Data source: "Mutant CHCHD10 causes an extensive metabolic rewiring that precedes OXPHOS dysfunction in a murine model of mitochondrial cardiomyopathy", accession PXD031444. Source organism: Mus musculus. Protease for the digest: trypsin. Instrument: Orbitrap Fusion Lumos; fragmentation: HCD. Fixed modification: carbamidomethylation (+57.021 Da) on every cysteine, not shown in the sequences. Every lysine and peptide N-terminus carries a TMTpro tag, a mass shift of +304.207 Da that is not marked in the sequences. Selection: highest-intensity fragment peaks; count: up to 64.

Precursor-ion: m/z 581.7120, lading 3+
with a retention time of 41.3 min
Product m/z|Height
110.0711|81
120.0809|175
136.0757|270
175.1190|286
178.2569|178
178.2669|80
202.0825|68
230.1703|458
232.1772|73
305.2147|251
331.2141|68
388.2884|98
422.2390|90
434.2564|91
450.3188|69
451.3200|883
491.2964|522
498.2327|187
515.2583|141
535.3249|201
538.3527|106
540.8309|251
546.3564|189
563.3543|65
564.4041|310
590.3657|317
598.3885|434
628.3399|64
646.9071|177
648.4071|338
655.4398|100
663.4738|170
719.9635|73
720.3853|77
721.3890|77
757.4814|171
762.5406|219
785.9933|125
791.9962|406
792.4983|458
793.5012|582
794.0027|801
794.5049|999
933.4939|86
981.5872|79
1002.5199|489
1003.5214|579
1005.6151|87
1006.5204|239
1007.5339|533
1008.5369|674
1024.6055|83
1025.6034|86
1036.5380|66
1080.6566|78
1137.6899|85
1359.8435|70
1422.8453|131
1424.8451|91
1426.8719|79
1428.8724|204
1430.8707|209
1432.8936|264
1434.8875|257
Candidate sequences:
1. EKDVVIK (99%)
Molecular formula: C61[13C]21H142N12[15N]6O21
Precursor error: +1.0 ppm
Matched intensity: 23%
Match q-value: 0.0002
Protein: Leucine-rich PPR motif-containing protein, mitochondrial (Lrpprc, Q6PB66)
Location: 775-781
Species: Mus musculus
Ion assignments: 305.21 [whole tag], 434.26 [b_1], 451.32 [y_1], 491.30 [b_3(2+)], 540.83 [b_4(2+)], 564.40 [y_2], 590.37 [b_5(2+)], 646.91 [b_6(2+)], 655.44 [y_6(2+)], 663.47 [y_3], 762.54 [y_4], 981.59 [b_3], 1080.66 [b_4]